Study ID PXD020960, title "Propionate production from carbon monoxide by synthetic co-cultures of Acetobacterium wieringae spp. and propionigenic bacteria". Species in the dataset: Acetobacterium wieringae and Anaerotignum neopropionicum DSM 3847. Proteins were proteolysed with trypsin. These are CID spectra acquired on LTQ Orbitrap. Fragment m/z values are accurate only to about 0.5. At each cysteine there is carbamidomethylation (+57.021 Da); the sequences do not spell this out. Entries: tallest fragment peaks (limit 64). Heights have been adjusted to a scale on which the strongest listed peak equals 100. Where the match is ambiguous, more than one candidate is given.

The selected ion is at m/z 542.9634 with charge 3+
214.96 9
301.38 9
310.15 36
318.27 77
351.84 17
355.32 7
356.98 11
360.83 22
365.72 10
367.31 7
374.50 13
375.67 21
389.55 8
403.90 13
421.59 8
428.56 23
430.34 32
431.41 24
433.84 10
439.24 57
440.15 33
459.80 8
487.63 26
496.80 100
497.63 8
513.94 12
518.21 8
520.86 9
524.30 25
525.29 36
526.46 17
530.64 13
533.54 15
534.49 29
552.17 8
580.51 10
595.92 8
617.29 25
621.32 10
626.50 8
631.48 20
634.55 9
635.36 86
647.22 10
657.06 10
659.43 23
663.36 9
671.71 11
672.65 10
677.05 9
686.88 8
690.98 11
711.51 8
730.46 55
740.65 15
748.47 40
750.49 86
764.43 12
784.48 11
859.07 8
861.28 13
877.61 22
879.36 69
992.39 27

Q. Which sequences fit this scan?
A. AVHILTIEDPVEYK - 0.99

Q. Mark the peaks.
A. y2 (310.15) | b6^2+ or y5^2+ (318.27) | b7-18^2+ (365.72) | y6^2+ (375.67) | b8-18^2+ (430.34) | y3 (439.24) | y8^2+ or b9^2+ (496.80) | b5 (534.49) | y5-18 or b6-18 (617.29) | y5 or b6 (635.36) | b12^2+ (659.43) | b7-18 (730.46) | b7 (748.47) | y6 (750.49) | b8 (877.61) | y7 (879.36) | y8 or b9 (992.39)

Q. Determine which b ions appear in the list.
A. b5, b7, b8 and b12.